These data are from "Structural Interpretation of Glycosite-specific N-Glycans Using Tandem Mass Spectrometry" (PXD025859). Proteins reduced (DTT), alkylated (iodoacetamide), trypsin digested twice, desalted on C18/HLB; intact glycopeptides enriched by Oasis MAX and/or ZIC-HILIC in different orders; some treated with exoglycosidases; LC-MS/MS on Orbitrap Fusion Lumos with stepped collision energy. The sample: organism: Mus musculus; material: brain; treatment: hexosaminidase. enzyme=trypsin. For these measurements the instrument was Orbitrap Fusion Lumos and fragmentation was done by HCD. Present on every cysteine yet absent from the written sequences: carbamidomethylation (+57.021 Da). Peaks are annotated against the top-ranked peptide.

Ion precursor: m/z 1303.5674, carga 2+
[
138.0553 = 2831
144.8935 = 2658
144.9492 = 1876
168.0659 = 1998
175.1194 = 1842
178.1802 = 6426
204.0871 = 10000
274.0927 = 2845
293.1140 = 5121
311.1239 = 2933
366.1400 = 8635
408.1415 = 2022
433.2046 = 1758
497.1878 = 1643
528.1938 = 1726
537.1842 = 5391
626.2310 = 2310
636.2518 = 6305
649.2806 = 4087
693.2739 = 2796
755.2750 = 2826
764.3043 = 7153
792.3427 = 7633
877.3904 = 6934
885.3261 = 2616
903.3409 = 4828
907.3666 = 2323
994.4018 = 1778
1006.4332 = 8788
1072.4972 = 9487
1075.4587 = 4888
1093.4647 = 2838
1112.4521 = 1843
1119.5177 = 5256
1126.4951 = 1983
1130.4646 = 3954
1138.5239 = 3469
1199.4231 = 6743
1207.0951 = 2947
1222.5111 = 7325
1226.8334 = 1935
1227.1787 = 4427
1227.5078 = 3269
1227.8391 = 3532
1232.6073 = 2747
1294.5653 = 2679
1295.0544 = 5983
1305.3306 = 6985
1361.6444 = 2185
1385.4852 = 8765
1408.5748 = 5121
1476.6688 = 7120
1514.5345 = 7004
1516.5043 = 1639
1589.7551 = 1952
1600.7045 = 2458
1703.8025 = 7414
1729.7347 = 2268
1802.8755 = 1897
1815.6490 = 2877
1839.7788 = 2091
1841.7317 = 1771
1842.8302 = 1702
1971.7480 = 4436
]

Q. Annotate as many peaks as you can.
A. 175.1194: y(1)+; 433.2046: y(3)+; 649.2806: y(5)+; 764.3043: y(6)+; 877.3904: y(7)+; 1006.4332: y(8)+; 1119.5177: y(9)+; 1232.6073: y(10)+; 1361.6444: y(11)+; 1476.6688: y(12)+; 1589.7551: y(13)+; 1703.8025: y(14)+; 1802.8755: y(15)+; 1072.4972: y(18)++; 903.3409: b(8)+; 1130.4646: b(10)+; 1600.7045: b(14)+; 1729.7347: b(15)+; 1842.8302: b(16)+; 885.3261: b(8)-H2O+; 1112.4521: b(10)-H2O+; 1294.5653: prec-H2O++; 1295.0544: prec-NH3++

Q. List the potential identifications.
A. {"ESDMPDEVNIDELLELDSEEER": "confident"}

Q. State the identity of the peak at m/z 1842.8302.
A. It is b(16)+ at m/z 1842.8302: the first 16 residues (ESDMPDEVNIDELLEL), charge 1+.

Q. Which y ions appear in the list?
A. y1, y3, y5, y6, y7, y8, y9, y10, y11, y12, y13, y14, y15 and y18.

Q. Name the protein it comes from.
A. Protein phosphatase 1 regulatory subunit 14A (Ppp1r14a, Q91VC7, Mus musculus), residues 68 to 89.

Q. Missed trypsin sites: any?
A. No missed cleavages.